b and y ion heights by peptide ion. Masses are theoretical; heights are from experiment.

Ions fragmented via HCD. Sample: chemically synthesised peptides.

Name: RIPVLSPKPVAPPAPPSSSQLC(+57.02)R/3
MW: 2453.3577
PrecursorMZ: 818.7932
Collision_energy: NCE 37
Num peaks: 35
175.119 11 y1+
270.192 8 b2+
335.150 2 y2+
448.234 2 y3+
466.314 12 b4+
467.724 16 y8++
494.819 21 b9++
516.251 100 y9++
544.353 3 b10++
551.769 2 y10++
576.292 3 y4+
579.398 28 b5+
600.296 6 y11++
628.398 3 b12++
648.822 86 y12++
663.324 5 y5+
666.430 45 b6+
676.924 2 b13++
712.443 3 b14++
750.356 7 y6+
763.482 4 b7+
837.388 14 y7+
891.577 31 b8+
934.441 44 y8+
988.630 7 b9+
1031.494 84 y9+
1087.699 11 b10+
1102.531 24 y10+
1158.736 32 b11+
1199.584 65 y11+
1296.636 53 y12+
1367.674 12 y13+
1423.878 4 b14+
1466.742 3 y14+
1563.795 5 y15+

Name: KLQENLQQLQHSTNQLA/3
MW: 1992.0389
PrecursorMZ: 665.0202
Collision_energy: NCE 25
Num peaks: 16
203.139 15 y2+
363.711 2 b6++
370.245 3 b3+
427.740 6 b7++
491.769 6 b8++
548.311 3 b9++
613.330 4 b5+
680.870 2 b11++
724.386 3 b12++
726.414 5 b6+
774.910 11 b13++
831.932 26 b14++
854.473 3 b7+
895.961 100 b15++
952.503 2 b16++
982.532 2 b8+

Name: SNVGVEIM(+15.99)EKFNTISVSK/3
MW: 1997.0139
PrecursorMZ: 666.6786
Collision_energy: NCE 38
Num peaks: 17
147.113 18 y1+
202.082 100 b2+
234.145 38 y2+
301.151 5 b3+
333.213 9 y3+
358.172 4 b4+
420.245 23 y4+
533.329 4 y5+
634.377 3 y6+
650.334 5 y11++
706.876 2 y12++
748.420 6 y7+
849.443 4 y15++
895.488 11 y8+
1023.583 5 y9+
1152.626 6 y10+
1299.661 2 y11+

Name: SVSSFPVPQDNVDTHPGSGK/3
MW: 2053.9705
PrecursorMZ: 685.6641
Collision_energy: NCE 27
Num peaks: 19
187.108 20 b2+
274.140 5 b3+
361.172 2 b4+
445.241 11 y5+
508.240 2 b5+
582.299 1 y6+
676.315 100 y13++
683.347 5 y7+
725.850 4 y14++
774.376 63 y15++
798.374 3 y8+
847.910 13 y16++
891.426 4 y17++
897.442 1 y9+
926.429 2 b18++
934.942 23 y18++
1011.485 2 y10+
1126.512 2 y11+
1351.624 14 y13+

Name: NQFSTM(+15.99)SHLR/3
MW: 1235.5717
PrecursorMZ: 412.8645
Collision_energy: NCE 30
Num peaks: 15
175.119 22 y1+
213.135 5 y3++
243.109 18 b2+
256.651 7 y4++
288.203 25 y2+
330.168 22 y5++
380.692 43 y6++
390.177 5 b3+
424.208 100 y7++
425.262 26 y3+
497.742 20 y8++
512.294 57 y4+
659.329 27 y5+
760.377 17 y6+
847.409 15 y7+

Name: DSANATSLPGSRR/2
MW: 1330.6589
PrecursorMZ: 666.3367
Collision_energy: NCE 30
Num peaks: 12
175.119 8 y1+
203.066 1 b2+
388.146 3 b4+
459.183 4 b5+
472.767 2 y9++
529.789 3 y10++
565.307 4 y11++
572.326 9 y5+
608.823 100 y12++
772.442 4 y7+
873.490 5 y8+
1157.555 4 b12+

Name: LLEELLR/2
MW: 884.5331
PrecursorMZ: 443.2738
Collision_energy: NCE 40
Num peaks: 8
175.119 49 y1+
227.175 17 b2+
288.203 10 y2+
401.287 27 y3+
485.261 3 b4+
530.330 37 y4+
659.372 100 y5+
772.456 39 y6+